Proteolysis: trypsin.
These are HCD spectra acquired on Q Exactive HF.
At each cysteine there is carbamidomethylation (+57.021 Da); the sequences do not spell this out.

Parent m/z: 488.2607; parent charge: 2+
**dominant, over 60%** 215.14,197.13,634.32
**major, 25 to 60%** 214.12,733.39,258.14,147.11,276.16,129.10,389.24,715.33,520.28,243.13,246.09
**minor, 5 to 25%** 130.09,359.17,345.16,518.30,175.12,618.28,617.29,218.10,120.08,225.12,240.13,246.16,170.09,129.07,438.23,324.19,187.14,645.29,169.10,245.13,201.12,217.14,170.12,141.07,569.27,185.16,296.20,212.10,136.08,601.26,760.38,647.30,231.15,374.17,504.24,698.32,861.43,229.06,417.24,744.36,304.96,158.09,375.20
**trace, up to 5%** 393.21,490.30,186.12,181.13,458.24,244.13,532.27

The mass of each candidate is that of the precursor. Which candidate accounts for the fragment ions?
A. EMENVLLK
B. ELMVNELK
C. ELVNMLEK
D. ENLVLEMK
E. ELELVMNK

Final answer: C, ELVNMLEK. Match counts for b and y ions: 1 for A, 5 for B, 7 for C, 2 for D and 3 for E.

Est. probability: 0.85
Not ruled out: EIVNMLEK (0.10)
What each peak is (best match):
147.11 → y1
276.16 → y2
389.24 → y3
520.28 → y4
634.32 → y5
733.39 → y6
243.13 → b2
129.10 → y1-H2O
130.09 → y1-NH3
258.14 → y2-H2O
617.29 → y5-NH3
225.12 → b2-H2O
324.19 → b3-H2O
438.23 → b4-H2O
569.27 → b5-H2O
215.14 → a2
186.12 → internal-VN-CO
214.12 → internal-VN
217.14 → internal-ML-CO
218.10 → internal-NM-CO
245.13 → internal-ML
246.09 → internal-NM
345.16 → internal-VNM
359.17 → internal-NML
374.17 → internal-MLE
458.24 → internal-LVNM